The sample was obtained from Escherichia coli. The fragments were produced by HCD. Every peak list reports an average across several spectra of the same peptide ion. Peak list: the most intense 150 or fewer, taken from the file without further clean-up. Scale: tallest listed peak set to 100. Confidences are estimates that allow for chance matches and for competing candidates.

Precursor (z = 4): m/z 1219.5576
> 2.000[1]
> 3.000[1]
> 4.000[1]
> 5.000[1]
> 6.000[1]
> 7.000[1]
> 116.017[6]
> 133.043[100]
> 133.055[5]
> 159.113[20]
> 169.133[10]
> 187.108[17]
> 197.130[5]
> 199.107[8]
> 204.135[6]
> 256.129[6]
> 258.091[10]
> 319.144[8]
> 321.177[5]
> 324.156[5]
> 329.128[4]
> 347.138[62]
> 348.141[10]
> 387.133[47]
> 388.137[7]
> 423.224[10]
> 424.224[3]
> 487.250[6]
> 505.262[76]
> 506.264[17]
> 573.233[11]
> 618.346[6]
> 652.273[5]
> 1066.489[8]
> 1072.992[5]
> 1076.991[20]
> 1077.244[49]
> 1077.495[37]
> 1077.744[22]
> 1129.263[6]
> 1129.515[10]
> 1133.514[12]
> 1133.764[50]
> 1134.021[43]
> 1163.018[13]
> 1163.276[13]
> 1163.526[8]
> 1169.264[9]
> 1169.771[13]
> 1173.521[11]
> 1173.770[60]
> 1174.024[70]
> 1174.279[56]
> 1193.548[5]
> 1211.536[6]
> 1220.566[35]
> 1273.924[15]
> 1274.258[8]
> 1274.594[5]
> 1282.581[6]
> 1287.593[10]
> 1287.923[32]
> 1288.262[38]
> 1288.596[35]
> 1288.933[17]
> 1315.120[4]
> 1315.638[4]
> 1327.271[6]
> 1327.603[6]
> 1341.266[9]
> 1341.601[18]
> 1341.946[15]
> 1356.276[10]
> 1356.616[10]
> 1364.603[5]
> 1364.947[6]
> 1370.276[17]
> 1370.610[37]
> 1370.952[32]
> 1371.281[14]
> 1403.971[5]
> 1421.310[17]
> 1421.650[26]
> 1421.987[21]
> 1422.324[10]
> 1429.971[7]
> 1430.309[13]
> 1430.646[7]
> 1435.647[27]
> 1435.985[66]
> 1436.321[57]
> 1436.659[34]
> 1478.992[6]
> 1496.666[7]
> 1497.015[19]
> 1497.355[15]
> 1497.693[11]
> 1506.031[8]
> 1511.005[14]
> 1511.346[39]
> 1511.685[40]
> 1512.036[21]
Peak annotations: imm. C(cam) (133.043) | a2 (159.113) | b2 (187.108) | a3 (319.144) | y3 (321.177) | int. PEP (324.156) | b3-H2O (329.128) | b3 (347.138) | b3 13C (348.141) | int. C[Carbamidomethyl]PE (387.133) | int. C[Carbamidomethyl]PE 13C (388.137) | int. PEPV (423.224) | int. FYI (424.224) | y5-H2O (487.250) | y5 (505.262) | y5 13C (506.264) | b5 (573.233) | y6 (618.346) | b6-H2O (652.273)
Peptide matches: {"SVC[Carbamidomethyl]PEPVSC[Carbamidomethyl]PSTSC[Carbamidomethyl]RPLSC[Carbamidomethyl]SPGSSASAIC[Carbamidomethyl]RPTC[Carbamidomethyl]PRTFYIPSSSK": "60%"}